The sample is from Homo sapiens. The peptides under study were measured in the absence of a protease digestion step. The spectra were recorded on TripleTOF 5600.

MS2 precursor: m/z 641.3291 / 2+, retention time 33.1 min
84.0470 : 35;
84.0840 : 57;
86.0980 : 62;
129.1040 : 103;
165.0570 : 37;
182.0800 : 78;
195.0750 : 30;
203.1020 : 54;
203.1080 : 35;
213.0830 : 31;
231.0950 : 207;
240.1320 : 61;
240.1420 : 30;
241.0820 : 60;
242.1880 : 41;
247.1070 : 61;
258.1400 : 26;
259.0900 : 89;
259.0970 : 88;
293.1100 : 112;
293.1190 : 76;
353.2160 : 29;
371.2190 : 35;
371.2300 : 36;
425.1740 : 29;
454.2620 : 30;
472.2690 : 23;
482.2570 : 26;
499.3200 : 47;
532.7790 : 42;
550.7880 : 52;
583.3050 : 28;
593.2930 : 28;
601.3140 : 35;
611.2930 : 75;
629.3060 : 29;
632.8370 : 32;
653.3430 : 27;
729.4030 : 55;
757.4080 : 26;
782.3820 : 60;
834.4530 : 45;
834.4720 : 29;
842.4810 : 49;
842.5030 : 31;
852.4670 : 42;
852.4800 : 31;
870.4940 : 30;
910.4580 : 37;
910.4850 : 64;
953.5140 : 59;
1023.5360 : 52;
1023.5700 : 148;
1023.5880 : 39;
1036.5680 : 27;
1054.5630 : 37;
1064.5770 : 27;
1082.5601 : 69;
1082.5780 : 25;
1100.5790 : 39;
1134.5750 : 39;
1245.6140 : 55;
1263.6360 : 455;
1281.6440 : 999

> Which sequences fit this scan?
* EELKEKLTEY [99%]

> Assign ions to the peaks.
86.10 is imm(L/I) | 182.08 is y1 | 231.10 is a2 | 241.08 is b2-H2O | 259.09 is b2 | 293.11 is y2-H2O | 482.26 is b4-H2O | 499.32 is int LKEK | 550.79 is b9 2+ | 601.31 is a5 | 611.29 is b5-H2O | 629.31 is b5 | 653.34 is y5 | 757.41 is b6 | 782.38 is y6 | 852.48 is b7-H2O | 870.49 is b7 | 910.49 is y7 | 953.51 is b8-H2O | 1023.57 is y8 | 1082.58 is b9-H2O | 1100.58 is b9 | 1134.58 is y9-H2O | 1281.64 is parent

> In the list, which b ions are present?
b2, b5, b6, b7 and b9.

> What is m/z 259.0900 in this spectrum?
m/z 259.0900 represents b2, namely the first 2 residues (EE), charge 1+.